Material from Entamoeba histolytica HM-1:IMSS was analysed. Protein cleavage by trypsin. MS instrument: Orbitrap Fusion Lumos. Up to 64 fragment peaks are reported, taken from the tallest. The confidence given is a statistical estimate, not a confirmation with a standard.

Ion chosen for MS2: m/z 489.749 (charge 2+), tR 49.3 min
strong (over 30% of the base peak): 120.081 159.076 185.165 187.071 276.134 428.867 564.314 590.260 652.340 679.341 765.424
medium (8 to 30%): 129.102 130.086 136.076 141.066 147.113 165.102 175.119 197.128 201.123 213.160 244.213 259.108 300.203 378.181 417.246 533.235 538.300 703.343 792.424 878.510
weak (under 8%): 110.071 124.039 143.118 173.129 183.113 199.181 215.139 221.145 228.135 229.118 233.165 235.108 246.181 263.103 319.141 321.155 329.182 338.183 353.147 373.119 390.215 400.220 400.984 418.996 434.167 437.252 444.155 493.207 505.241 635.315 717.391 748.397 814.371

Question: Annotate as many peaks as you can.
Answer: {"immonium F": 120.081, "y1-H2O": 129.102, "y1-NH3": 130.086, "y1": 147.113, "a2": 159.076, "b2": 187.071, "y2": 246.181, "int FGN": 319.141, "y4-NH3": 400.220, "y4": 417.246, "int DFGN": 434.167, "y5": 564.314, "y6": 679.341, "y7": 792.424, "b8-H2O": 814.371}

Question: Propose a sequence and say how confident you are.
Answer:
- GEIDFGNVK, 99%
Apparently also in the isolation window: VILNTVYR, 2+, precursor 489.29. Ions: y1 175.119, b2 213.160, y2 338.183, y3 437.252, y4 538.300, y5 652.340, y6 765.424, y7 878.510